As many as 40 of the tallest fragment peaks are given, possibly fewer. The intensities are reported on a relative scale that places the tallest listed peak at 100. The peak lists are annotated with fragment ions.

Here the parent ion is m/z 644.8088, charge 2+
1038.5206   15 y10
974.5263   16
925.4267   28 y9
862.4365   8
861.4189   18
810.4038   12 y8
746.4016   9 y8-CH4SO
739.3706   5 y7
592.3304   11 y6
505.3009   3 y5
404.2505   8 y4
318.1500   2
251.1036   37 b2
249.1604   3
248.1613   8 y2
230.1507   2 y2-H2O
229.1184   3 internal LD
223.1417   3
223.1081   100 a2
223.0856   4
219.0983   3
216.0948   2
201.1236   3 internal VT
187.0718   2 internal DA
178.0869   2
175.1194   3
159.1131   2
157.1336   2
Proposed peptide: SYLDAM(ox)STGVTK, 0.99
Formula: C54H89N13O21S | Intensity explained: 78% | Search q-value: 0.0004 | Protein: Diatom pyrenoid component 2 domain-containing protein (THAPSDRAFT_1786, B8BRY1) | Location: 189-200 | Observed mass: 1287.603 Da | Order not shown by the fragments: S1-Y2, G9-V10, T11-K12

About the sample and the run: Conditions of this sample: organism: Thalassiosira pseudonana; strain: CCMP1335; material: whole cells; treatment: cobalt added (no zinc); time: log phase; medium: EDTA-buffered trace metal seawater medium. The proteins were cleaved with trypsin. Note that the instrument was Q Exactive.